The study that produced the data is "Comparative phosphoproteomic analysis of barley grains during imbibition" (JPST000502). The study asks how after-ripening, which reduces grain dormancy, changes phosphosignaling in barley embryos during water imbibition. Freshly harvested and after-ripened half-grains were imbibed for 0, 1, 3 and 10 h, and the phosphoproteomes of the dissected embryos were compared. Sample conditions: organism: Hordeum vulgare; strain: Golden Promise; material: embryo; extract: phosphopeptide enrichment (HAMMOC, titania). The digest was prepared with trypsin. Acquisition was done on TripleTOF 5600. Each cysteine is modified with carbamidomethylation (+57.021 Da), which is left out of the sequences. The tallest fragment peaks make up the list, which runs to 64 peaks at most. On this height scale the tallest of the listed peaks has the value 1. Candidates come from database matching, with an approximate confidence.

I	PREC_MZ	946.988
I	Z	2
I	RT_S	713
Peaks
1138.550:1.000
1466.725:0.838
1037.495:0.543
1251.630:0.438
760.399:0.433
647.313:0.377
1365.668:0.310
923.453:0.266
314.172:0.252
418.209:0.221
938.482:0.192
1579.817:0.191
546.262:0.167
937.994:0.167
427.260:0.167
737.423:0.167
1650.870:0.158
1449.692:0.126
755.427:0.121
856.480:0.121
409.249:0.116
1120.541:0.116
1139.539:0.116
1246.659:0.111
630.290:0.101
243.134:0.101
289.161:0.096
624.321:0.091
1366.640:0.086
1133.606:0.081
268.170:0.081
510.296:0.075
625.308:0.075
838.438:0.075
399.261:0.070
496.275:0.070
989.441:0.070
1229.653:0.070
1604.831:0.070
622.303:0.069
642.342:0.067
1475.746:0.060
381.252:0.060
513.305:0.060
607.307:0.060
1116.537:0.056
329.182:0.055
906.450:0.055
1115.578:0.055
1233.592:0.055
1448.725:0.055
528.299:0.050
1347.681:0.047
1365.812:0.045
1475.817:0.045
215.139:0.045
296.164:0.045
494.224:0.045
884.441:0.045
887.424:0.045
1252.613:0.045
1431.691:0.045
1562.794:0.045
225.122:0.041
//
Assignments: 289.16 [y_2 +NR]; 418.21 [y_3 +E]; 546.26 [y_4 +Q]; 647.31 [y_5 +T]; 760.40 [y_6 +L]; 923.45 [y_7 +Y]; 1037.50 [y_8 +N]; 1138.55 [y_9 +T]; 1251.63 [y_10 +L]; 1365.67 [y_11 +N]; 1466.73 [y_12 +T]; 1579.82 [y_13 +I]; 1650.87 [y_14 +A]; 243.13 [b_2 +EL]; 314.17 [b_3 +A]; 427.26 [b_4 +I]; 528.30 [b_5 +T]; 642.34 [b_6 +N]; 755.43 [b_7 +L]; 856.48 [b_8 +T]; 1133.61 [b_10 +NY]; 1246.66 [b_11 +L]; 1475.75 [b_13 +TQ]; 1604.83 [b_14 +E]; 630.29 [y_5-NH3]; 1120.54 [y_9-H2O]; 1347.68 [y_11-H2O]; 1448.73 [y_12-H2O]; 1449.69 [y_12-NH3]; 1562.79 [y_13-NH3]; 225.12 [b_2-H2O]; 296.16 [b_3-H2O]; 409.25 [b_4-H2O]; 510.30 [b_5-H2O]; 625.31 [b_6-NH3]; 737.42 [b_7-H2O]; 1115.58 [b_10-H2O]; 1116.54 [b_10-NH3]; 1229.65 [b_11-NH3]; 215.14 [a_2]; 399.26 [a_4]; 937.99 [p-H2O++]; 938.48 [p-NH3++]; 329.18 [internal ITN]
Likeliest peptide: ELAITNLTNYLTQENR 99%
Modified residues: none
Elemental formula: C81H133N23O29
Intensity explained: 86%
Bonds covered: 13 of 15
Precursor neutral mass: 1891.961 Da
Order not fixed by the main ion series: E1-L2, N15-R16